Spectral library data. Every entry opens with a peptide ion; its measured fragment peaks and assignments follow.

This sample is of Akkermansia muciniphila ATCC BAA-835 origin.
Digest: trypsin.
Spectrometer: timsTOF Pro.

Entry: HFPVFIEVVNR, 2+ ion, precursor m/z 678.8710
	257.1416;10 a2
	258.1448;11
	285.1357;64 b2
	287.1436;11
	316.1472;6
	355.1625;10
	373.1818;5
	382.2424;3
	386.2458;3
	388.2289;4 y3
	402.2429;4
	410.2109;4
	431.2298;6
	453.2553;5
	463.2386;5 b4-H2O
	483.2047;4
	491.2642;3 int. FPVF
	503.1518;3
	520.3148;3
	520.8021;4
	536.8033;15 y9^2
	543.3157;5
	547.3204;4
	548.3201;5
	559.3513;7
	564.3085;6
	567.2889;4
	579.6161;2
	586.3232;7 int. PVFIE
	588.3440;5
	616.3439;4 y5
	623.2441;5
	629.3292;4
	647.7859;5
	652.8530;6
	670.3705;4 prec-NH3^2
	670.8622;6
	676.3641;6
	681.3145;4
	681.3633;11
	694.2964;6
	699.3578;6
	709.3968;4
	734.4105;2
	739.4222;3
	741.4266;5
	781.4734;5
	808.4135;5
	864.4492;2
	872.4586;8
	876.4850;22 y7
	883.5120;5
	911.4881;4
	930.4857;2
	943.4490;5
	943.4927;3
	944.5135;5
	975.5654;5 y8
	1015.4608;2
	1041.5945;5
	1072.5476;2
	1072.6107;100 y9
	1073.2161;3
	1076.1775;3
Chance of being right: 98%

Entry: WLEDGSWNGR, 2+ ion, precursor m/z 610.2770
	225.1164;3
	228.1577;4
	250.1209;4
	255.1461;10
	272.1757;25 a2
	273.1599;4
	273.1689;3
	300.1738;12 b2
	323.1360;5
	324.1435;4
	327.2113;4
	329.1614;4 y3-NH3
	342.1630;3
	346.1757;6
	346.1876;10 y3
	401.2160;4 a3
	409.6952;4
	412.1837;5
	429.2145;10 b3
	434.6828;4
	463.7700;3
	470.2772;4
	499.2157;3
	501.7724;5
	503.6559;4
	509.2561;4
	517.2844;4
	522.2183;5
	524.2592;3
	527.2106;4
	532.2529;4 y4
	533.2540;8
	533.2757;4
	544.2336;4 b4
	545.2516;3
	554.2297;4
	586.7718;4
	596.3499;4
	601.8189;5
	602.3130;3
	619.2942;14 y5
	637.3096;4
	647.3565;4
	670.3107;4
	676.3140;40 y6
	706.3541;4
	735.3567;3
	750.3906;4
	791.3365;54 y7
	792.3071;4
	817.3983;6
	818.3730;6
	895.5199;5
	902.3632;21 y8-H2O
	918.3857;4
	920.3832;100 y8
	937.5438;7
	957.3536;3
	1033.4684;48 y9
	1088.4763;5
	1173.5212;25
	1202.5173;28
	1218.6586;29
	1219.5421;96 prec
Chance of being right: 99%

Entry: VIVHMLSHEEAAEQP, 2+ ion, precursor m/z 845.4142
	226.1191;3 y2-H2O
	227.1021;2 y2-NH3
	237.1336;1 int. VH
	244.1288;4 y2
	258.1130;1
	329.1438;2 int. AEQ
	373.1725;2 y3
	400.1838;2 int. AAEQ
	449.2847;2 b4
	515.2424;2 y5
	517.7311;2
	529.2232;2
	568.2353;2
	574.7966;2
	580.3244;6 b5
	588.2934;6 b10^2
	625.3010;2
	632.2711;2
	658.2665;1
	659.3308;10 b12^2
	667.3042;1
	681.2873;1 y12-NH3^2
	681.8107;1
	693.4101;4 b6
	709.8555;2
	779.3592;1 b14-NH3^2
	780.4411;3 b7
	882.3544;1
	917.4918;2 b8
	995.4256;1
	1046.5408;2 b9
	1175.5807;2 b10
	1176.5845;8
	1246.6217;17 b11
	1264.5416;2
	1317.6560;17 b12
	1363.6035;3
	1378.6050;2 y12
	1446.7012;33 b13
	1463.7252;22
	1477.6725;1 y13
	1546.7653;17 a14
	1556.7490;6 b14-H2O
	1574.7556;100 b14
	1672.7245;1
	1672.7942;13
	1674.8021;5
	1689.8202;87 prec
	1693.8102;3
Chance of being right: 99%